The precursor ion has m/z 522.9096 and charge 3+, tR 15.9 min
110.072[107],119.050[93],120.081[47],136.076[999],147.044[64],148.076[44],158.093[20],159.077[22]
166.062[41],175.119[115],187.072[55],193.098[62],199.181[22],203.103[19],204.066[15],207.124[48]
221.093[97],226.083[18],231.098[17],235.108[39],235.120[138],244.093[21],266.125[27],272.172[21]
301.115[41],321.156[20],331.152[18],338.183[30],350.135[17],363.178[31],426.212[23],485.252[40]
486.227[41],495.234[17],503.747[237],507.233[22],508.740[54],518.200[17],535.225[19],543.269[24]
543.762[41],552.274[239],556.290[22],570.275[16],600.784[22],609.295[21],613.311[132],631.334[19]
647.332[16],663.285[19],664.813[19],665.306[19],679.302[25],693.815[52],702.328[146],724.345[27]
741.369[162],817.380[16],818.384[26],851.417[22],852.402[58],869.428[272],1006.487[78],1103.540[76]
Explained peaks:
y1: 175.12
y2: 338.18
y3: 485.25
y4: 556.29
y5: 613.31
y6: 741.37
y7: 869.43
y8: 1006.49
y8++: 503.75
y9: 1103.54
y9++: 552.27
y10++: 609.30
y12++: 702.33
b2: 221.09
b3: 350.14
y1-NH3: 158.09
y2-NH3: 321.16
y6-NH3: 724.35
y7-NH3: 852.40
y8-NH3++: 495.23
y9-NH3++: 543.76
y10-NH3++: 600.78
y11-H2O++: 664.81
y11-NH3++: 665.31
y12-NH3++: 693.82
a2: 193.10
internal GE-CO: 159.08
internal GE: 187.07
internal PH-CO: 207.12
internal EN-H2O: 226.08
internal PH: 235.12
internal EN: 244.09
internal HQ: 266.13
internal GEN: 301.12
internal PHQ: 363.18
imm(H): 110.07
imm(F): 120.08
imm(Y): 136.08
Peptide call: YGENPHQQGAFYR - 99%
Calculated monoisotopic mass: 1565.7011 Da | Matched intensity: 83% | Bonds covered: 12 of 12 | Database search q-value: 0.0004 | From protein: Bifunctional purine biosynthesis protein PurH (purH, A0A0S4KW79) | Organism: Candidatus Nitrospira | Order taken from the database: none

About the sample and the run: Taxonomy: Candidatus Nitrospira inopinata. Proteolytic enzyme: trypsin. Run on Q Exactive HF, fragmented with HCD.